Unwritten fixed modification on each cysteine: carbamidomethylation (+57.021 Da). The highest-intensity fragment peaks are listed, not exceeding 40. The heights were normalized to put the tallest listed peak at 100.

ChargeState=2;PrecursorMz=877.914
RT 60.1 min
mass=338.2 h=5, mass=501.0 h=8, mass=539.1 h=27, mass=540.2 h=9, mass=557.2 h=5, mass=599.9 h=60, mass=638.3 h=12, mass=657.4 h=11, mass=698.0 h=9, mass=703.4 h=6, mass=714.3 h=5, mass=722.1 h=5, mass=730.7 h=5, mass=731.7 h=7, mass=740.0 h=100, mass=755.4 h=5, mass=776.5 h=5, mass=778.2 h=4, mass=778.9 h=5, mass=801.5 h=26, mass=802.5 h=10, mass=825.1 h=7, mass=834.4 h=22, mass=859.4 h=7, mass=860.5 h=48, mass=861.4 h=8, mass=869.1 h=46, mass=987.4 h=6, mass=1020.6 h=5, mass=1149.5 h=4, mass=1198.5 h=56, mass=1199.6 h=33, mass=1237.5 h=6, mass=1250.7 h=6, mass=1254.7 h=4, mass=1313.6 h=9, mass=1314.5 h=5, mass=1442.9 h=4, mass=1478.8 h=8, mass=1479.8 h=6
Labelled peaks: 338.2 [y2 +YR], 501.0 [y3 +Y], 638.3 [y4 +H], 801.5 [y5 +Y], 987.4 [y7 +SV], 1198.5 [y9 +PN], 599.9 [y9^2], 1313.6 [y10 +D], 657.4 [y10^2], 722.1 [y11^2 +E], 778.2 [y12^2 +L], 557.2 [b5], 1254.7 [b11], 539.1 [b5-H2O], 1237.5 [b11-NH3], 869.1 [precursor-H2O^2], 802.5 [y5+i], 1199.6 [y9+i], 1314.5 [y10+i]
Interpretation: QALEDPNSVYHYYR [almost certain, 99%]
Theoretical neutral mass: 1753.8060 Da
Explained intensity: 55%
Neutral mass: 1753.813 Da

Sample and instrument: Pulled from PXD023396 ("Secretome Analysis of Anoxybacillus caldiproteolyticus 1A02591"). Species sampled: Thermaerobacillus caldiproteolyticus. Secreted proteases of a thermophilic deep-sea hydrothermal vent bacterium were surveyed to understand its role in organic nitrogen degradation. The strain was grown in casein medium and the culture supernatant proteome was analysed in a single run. Sample conditions: strain: 1A02591; material: culture supernatant (secretome); medium: casein medium (0.3% casein, 0.2% yeast extract, artificial seawater, pH 7.5); time: 12 h growth at 55°C; extract: TCA/acetone precipitated proteins, trypsin digest; genome: JAEILW000000000. Peptides were generated by digestion with trypsin. Measured on LTQ Orbitrap Elite (CID). Fragment masses are of low resolution, good to about 0.5 m/z.